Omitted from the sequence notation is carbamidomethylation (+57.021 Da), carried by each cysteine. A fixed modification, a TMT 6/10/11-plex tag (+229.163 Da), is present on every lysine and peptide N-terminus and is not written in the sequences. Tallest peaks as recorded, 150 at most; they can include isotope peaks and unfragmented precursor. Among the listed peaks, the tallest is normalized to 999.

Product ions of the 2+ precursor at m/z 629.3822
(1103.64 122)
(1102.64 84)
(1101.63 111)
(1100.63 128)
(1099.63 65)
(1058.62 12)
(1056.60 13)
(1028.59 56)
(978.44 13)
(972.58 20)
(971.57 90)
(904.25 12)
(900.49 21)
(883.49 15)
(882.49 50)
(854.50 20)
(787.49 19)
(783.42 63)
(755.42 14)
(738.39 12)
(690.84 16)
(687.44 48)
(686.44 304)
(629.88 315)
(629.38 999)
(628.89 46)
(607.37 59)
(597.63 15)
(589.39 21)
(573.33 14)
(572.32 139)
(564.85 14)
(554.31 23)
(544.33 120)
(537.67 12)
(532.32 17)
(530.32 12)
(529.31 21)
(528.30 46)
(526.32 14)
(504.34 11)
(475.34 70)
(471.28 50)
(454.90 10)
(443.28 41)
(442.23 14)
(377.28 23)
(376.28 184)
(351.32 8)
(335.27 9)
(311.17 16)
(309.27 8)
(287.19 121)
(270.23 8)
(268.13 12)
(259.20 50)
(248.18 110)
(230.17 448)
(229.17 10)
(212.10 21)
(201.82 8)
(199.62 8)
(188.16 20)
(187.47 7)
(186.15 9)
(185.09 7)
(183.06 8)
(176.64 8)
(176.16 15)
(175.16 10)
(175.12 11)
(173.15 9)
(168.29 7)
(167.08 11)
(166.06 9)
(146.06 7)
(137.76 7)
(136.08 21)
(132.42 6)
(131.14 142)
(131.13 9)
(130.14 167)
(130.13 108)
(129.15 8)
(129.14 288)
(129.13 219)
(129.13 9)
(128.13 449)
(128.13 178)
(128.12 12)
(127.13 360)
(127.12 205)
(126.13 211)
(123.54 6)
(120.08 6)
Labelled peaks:
376.28	y1 +K
475.34	y2 +V
589.39	y3 +N
686.44	y4 +P
787.49	y5 +T
971.57	y7 +PS
287.19	b1 +G
471.28	b3 +PS
572.32	b4 +T
783.42	b6 +PN
882.49	b7 +V
554.31	b4-H2O
259.20	a1
443.28	a3
544.33	a4
755.42	a6
854.50	a7
629.38	parent++
167.08	internal PS-H2O
185.09	internal PS
212.10	internal PN
311.17	internal PNV
230.17	whole tag
126.13	reporter ion
127.12	reporter ion
127.13	reporter ion
128.12	reporter ion
128.13	reporter ion
128.13	reporter ion
129.13	reporter ion
129.13	reporter ion
129.14	reporter ion
130.13	reporter ion
130.14	reporter ion
131.13	reporter ion
131.14	reporter ion
377.28	y1 13C
573.33	b4 13C
629.88	parent++ 13C
687.44	y4 13C
883.49	b7 13C
972.58	y7 13C
Putative peptide: GPSTPNVK
How sure: high, 99%
Modified residues: only the fixed ones | Theoretical neutral mass: 1256.7494 Da | Precursor mass error: +0.3 ppm | Share of listed intensity explained: 81% | Backbone bonds with an ion: 6 of 7 | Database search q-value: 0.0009 | Protein: Isoform 2 of Ubiquitin carboxyl-terminal hydrolase 15 (USP15, Q9Y4E8-2) | Precursor neutral mass: 1256.750 Da

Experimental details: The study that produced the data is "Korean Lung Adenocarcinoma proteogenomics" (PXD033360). Origin (species): Homo sapiens. The sample: material: lung tissue; clinical group: never-smoker lung adenocarcinoma without EGFR or ALK alteration; extract: tryptic peptides, high-pH reversed-phase fraction, global proteome; fraction: 23. The peptides come from proteins digested with trypsin. The spectra come from Q Exactive, and fragmentation was by HCD.